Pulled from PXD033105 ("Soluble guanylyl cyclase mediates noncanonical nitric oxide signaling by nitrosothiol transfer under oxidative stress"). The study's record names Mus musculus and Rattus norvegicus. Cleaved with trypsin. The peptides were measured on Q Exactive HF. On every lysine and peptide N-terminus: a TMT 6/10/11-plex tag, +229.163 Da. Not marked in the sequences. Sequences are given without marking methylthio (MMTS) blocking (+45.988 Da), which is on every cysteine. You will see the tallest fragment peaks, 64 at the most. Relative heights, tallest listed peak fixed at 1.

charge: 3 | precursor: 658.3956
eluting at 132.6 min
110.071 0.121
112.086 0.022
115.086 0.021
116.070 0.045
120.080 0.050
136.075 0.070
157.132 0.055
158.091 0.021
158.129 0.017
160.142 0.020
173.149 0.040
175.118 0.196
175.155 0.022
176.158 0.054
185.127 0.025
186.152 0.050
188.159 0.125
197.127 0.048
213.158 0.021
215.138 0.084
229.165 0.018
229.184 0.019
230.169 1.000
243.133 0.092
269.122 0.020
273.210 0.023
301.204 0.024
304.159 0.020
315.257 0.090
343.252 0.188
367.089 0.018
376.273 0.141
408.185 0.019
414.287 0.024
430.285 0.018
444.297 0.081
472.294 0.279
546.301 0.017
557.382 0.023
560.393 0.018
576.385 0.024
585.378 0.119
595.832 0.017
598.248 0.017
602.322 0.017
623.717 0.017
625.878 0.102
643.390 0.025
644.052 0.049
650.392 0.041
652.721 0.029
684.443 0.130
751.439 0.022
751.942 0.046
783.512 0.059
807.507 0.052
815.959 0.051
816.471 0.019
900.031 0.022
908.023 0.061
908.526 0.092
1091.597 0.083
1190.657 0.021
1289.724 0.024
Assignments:
175.118,y1
304.159,y2
1091.597,y8
546.301,y8++
1190.657,y9
595.832,y9++
1289.724,y10
751.439,y12++
815.959,y13++
343.252,b1
472.294,b2
585.378,b3
684.443,b4
783.512,b5
900.031,b13++
158.091,y1-NH3
315.257,a1
444.297,a2
557.382,a3
652.721,prec-NH3+++
112.086,imm(R-NH3)
230.169,whole tag
Candidate: IEIVVVGTGNKTER [confident, 99%]
Modifications: only the fixed ones
Theoretical neutral mass: 1972.1723 Da
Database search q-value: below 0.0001
Neutral mass: 1972.165 Da
Order not fixed by the main ion series: G7-T12